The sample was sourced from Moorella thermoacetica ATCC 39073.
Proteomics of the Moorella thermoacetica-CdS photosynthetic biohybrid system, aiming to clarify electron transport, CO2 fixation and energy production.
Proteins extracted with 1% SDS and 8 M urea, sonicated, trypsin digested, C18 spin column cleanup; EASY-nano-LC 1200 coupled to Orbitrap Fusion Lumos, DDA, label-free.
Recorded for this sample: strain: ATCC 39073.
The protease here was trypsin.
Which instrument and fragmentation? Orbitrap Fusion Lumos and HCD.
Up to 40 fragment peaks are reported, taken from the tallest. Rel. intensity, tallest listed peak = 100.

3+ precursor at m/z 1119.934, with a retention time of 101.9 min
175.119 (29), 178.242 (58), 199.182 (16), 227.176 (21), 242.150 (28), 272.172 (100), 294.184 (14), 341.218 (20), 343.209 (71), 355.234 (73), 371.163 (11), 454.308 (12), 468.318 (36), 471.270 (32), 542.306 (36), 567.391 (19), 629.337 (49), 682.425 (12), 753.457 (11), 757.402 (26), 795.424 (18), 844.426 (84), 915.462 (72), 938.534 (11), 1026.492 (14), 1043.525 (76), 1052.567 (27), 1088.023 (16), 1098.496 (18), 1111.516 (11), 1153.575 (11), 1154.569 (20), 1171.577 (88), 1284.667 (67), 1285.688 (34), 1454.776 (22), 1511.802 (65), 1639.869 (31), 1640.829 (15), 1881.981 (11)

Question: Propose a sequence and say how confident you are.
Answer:
1. LLQLVDAQGNPITLNQQGGLLQQASQSAQAPR - 99%

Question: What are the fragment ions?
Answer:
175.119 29 y1
178.242 58 unknown
199.182 16 a2
227.176 21 b2
242.150 28 int(LQ)
272.172 100 y2
294.184 14 unknown
341.218 20 int(QLV)
343.209 71 y3
355.234 73 b3
371.163 11 unknown
454.308 12 unknown
468.318 36 b4
471.270 32 y4
542.306 36 y5
567.391 19 b5
629.337 49 y6
682.425 12 b6
753.457 11 b7
757.402 26 y7
795.424 18 unknown
844.426 84 y8
915.462 72 y9
938.534 11 b9
1026.492 14 y10-NH3
1043.525 76 y10
1052.567 27 b10
1088.023 16 unknown
1098.496 18 unknown
1111.516 11 unknown
1153.575 11 y11-H2O
1154.569 20 y11-NH3
1171.577 88 y11
1284.667 67 y12
1285.688 34 unknown
1454.776 22 y14
1511.802 65 y15
1639.869 31 y16
1640.829 15 unknown
1881.981 11 y18

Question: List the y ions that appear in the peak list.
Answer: y1, y2, y3, y4, y5, y6, y7, y8, y9, y10, y11, y12, y14, y15, y16 and y18.

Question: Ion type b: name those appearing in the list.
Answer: b2, b3, b4, b5, b6, b7, b9 and b10.